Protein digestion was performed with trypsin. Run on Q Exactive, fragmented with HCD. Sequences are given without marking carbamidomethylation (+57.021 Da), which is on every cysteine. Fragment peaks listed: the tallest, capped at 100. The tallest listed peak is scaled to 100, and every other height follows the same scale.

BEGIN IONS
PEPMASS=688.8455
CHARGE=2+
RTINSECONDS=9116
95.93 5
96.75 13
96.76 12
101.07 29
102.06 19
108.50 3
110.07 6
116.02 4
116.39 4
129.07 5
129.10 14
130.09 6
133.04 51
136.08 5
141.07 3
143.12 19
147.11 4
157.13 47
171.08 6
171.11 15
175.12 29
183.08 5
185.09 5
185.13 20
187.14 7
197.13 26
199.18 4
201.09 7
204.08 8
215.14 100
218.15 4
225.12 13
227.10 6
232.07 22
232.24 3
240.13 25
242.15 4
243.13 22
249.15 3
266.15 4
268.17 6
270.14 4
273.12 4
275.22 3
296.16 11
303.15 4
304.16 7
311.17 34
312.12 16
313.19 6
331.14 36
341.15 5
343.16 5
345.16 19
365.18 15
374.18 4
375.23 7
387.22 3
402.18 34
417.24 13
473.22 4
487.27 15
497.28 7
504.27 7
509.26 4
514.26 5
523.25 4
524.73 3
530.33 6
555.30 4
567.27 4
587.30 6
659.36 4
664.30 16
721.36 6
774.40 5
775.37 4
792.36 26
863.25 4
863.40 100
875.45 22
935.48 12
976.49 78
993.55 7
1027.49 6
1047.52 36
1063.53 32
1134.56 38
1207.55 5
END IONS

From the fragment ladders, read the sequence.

Precursor at m/z 688.8455 and 2+, hence neutral mass 1375.676 Da.

Start at 19.018 (water plus a proton) and follow the y series from the C-terminus:
y1 175.12: +156.10 = R
y2 304.16: +129.04 = E
y3 417.24: +113.08 = L/I
y4 530.33: +113.09 = L/I
y6 774.40: +244.07 = a gap (could be D + E, or M(+15.99) + P, in either order)
y7 875.45: +101.05 = T
y8 976.49: +101.04 = T
y9 1063.53: +87.04 = S
y10 1134.56: +71.03 = A
Delta mass, final y ion to intact peptide (MH+): 242.12 = a gap (could be E + L/I, or K + N, in either order)

Putting the steps together: [gap 242.12]ASTT[gap 244.07]LLER. This is not a full sequence. Mass does not tell L from I, so L stands for either.

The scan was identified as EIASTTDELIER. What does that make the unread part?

The gap of 242.12 is EI, calculated 242.127.
The gap of 244.07 is DE, calculated 244.070.
Peptide mass: 1375.683 Da (calculated).

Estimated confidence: secure
Fragment annotation: 102.06 a_1 | 175.12 y_1 | 215.14 a_2 | 225.12 b_2-H2O | 243.13 b_2 | 296.16 b_3-H2O | 304.16 y_2 | 417.24 y_3 | 523.25 y_9-H2O^2+ | 530.33 y_4 | 774.40 y_6 | 875.45 y_7 | 976.49 y_8 | 1063.53 y_9 | 1134.56 y_10
Probable second peptide in the scan: GLCAIAQCESLR (2+, m/z 689.33): 171.11 b_2 | 331.14 b_3 | 375.23 y_3 | 402.18 b_4 | 504.27 y_4 | 664.30 y_5 | 792.36 y_6 | 863.40 y_7 | 1047.52 y_9 | 1207.55 y_10